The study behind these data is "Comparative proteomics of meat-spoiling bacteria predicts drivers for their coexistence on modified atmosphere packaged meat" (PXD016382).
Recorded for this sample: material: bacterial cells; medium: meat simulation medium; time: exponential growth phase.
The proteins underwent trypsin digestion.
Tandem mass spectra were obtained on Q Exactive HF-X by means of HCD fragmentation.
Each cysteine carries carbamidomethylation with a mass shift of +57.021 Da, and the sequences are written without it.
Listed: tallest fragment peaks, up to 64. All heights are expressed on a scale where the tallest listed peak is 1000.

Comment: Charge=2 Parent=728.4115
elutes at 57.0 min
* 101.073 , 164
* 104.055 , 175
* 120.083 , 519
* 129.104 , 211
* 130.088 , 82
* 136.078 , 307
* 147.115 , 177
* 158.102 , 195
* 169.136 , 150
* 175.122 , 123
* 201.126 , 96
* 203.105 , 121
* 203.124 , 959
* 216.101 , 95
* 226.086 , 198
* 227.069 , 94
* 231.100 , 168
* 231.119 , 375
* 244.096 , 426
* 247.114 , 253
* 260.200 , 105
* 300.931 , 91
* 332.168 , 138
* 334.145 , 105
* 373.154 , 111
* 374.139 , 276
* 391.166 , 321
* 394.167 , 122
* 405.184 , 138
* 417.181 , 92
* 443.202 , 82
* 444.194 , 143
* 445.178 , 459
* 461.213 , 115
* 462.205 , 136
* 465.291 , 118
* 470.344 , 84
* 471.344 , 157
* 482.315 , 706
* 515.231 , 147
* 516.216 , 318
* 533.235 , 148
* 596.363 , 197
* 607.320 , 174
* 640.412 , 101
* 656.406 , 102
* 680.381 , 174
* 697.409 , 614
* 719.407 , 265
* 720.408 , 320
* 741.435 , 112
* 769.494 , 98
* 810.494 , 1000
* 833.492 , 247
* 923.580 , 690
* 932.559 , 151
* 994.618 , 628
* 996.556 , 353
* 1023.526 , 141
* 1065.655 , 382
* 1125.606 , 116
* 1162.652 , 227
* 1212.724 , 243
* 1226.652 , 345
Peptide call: QDFAAILTNPPIR (near certain, 99%)
Mods: none
Elemental formula: C66H106N18O19
Monoisotopic mass: 1454.7882 Da
Precursor error: +13.9 ppm
Bond coverage: 9 of 12
Neutral mass: 1454.808 Da
Order not fixed by the main ion series: Q1-D2, P10-I12
Fragment ions:
* 810.494 = y7
* 482.315 = y4
* 923.580 = y8
* 994.618 = y9
* 697.409 = y6
* 120.083 = imm(F)
* 445.178 = b4-NH3
* 244.096 = b2
* 1065.655 = y10
* 391.166 = b3
* 516.216 = b5-NH3
* 374.139 = b3-NH3
* 719.407 = precursor-H2O++
* 1212.724 = y11
* 226.086 = b2-H2O
* 596.363 = y5
* 680.381 = y6-NH3
* 101.073 = a1
* 515.231 = b5-H2O
* 444.194 = b4-H2O
* 405.184 = internal DFAA
* 462.205 = b4
* 175.122 = y1
* 465.291 = y4-NH3
* 373.154 = b3-H2O
* 334.145 = internal DFA
* 216.101 = a2
* 227.069 = b2-NH3
Another precursor seems to contribute: MVTEYLLM(ox)EAIK (2+), giving y1 147.115, b2 231.119, y2 260.200, b3 332.168, b4 461.213, y5 607.320, y6 720.408, y7 833.492, y8 996.556, y9 1125.606, y10 1226.652